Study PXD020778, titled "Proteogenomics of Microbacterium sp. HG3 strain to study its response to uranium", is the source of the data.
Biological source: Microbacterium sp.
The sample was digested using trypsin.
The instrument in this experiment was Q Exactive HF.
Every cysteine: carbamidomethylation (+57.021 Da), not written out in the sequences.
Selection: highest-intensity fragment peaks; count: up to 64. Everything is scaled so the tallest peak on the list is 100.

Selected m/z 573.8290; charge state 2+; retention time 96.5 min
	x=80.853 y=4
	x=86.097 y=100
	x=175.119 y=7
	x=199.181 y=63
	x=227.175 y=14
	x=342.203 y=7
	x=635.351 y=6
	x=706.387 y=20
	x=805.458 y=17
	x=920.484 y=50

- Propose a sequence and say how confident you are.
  {"LIDVAAFLER": "99%"}

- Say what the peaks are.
  86.097 immonium L/I | 175.119 y1 | 199.181 a2 | 227.175 b2 | 342.203 b3 | 635.351 y5 | 706.387 y6 | 805.458 y7 | 920.484 y8

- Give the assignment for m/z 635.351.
  The peak at m/z 635.351 is y5: the last 5 residues (AFLER), charge 1+.

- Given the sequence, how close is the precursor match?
  Theoretical m/z 573.8295; mass error -0.9 ppm.

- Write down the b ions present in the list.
  b2 and b3.